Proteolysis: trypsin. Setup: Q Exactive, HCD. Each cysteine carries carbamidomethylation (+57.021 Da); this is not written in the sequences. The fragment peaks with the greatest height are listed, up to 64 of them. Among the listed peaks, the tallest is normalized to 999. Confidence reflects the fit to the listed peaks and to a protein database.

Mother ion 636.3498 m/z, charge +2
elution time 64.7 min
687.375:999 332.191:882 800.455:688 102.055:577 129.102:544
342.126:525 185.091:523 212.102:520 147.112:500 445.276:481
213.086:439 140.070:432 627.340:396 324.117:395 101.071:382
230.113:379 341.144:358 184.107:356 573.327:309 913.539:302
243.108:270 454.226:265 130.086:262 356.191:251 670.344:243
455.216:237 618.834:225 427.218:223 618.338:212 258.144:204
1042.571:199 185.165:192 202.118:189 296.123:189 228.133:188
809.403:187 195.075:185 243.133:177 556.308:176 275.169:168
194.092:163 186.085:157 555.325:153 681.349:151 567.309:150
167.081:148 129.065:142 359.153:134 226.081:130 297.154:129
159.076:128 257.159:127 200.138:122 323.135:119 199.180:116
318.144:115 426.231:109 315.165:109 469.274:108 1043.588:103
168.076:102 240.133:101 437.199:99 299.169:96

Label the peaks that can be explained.
101.07 is a1, 102.06 is imm. E, 129.10 is y1-H2O, 130.09 is y1-NH3, 147.11 is y1, 186.09 is int. GQ, 200.14 is int. LN-CO, 202.12 is a2, 212.10 is b2-H2O, 213.09 is b2-NH3, 228.13 is int. LN, 230.11 is b2, 243.11 is int. NQ, 243.13 is int. EL, 257.16 is y2-H2O, 258.14 is y2-NH3, 275.17 is y2, 299.17 is int. QLG, 315.17 is y3-NH3, 332.19 is y3, 341.14 is b3-H2O, 342.13 is b3-NH3, 356.19 is int. LNQ, 359.15 is b3, 445.28 is y4, 454.23 is b4-H2O, 455.22 is b4-NH3, 469.27 is int. LLNQ, 556.31 is y5-NH3, 567.31 is b5-H2O, 573.33 is y5, 627.34 is prec-H2O(2+), 670.34 is y6-NH3, 681.35 is b6-H2O, 687.38 is y6, 800.46 is y7, 809.40 is b7-H2O, 913.54 is y8, 1042.57 is y9

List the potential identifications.
QTELLNQLGQK, 99%

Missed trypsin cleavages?
No missed cleavages.